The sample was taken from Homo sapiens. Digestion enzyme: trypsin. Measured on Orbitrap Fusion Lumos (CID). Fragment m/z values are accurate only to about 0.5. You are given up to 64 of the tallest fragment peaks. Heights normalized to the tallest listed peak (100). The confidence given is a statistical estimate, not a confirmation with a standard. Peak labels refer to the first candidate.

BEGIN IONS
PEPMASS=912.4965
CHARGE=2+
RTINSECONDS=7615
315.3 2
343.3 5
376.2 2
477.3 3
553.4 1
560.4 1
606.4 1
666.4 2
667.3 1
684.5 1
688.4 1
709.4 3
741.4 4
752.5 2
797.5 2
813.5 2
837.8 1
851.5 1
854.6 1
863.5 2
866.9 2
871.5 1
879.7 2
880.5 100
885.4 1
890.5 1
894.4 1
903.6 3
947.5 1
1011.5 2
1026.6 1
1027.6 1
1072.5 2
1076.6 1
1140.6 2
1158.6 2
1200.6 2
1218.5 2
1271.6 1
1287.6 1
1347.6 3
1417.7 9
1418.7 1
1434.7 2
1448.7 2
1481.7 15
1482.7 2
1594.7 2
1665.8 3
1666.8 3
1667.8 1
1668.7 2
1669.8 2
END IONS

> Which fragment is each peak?
343.3 is b1 | 376.2 is y1 | 477.3 is y2 | 666.4 is b4-H2O | 667.3 is b4-H2O M+1 | 741.4 is y10^2+ | 813.5 is b5 | 903.6 is prec-H2O^2+ | 1072.5 is b7 | 1140.6 is y7 | 1200.6 is b8 | 1347.6 is b9 | 1481.7 is y10 | 1482.7 is y10 M+1

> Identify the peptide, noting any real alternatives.
(+229.16)-LPLMEC(+57.02)VQM(+15.99)TK(+229.16), 0.99

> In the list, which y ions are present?
y1, y2, y7 and y10.

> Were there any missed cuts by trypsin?
There are none.

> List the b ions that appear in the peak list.
b1, b5, b7, b8 and b9.

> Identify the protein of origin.
ATP-dependent 6-phosphofructokinase, liver type (PFKL, P17858), residues 346 to 356.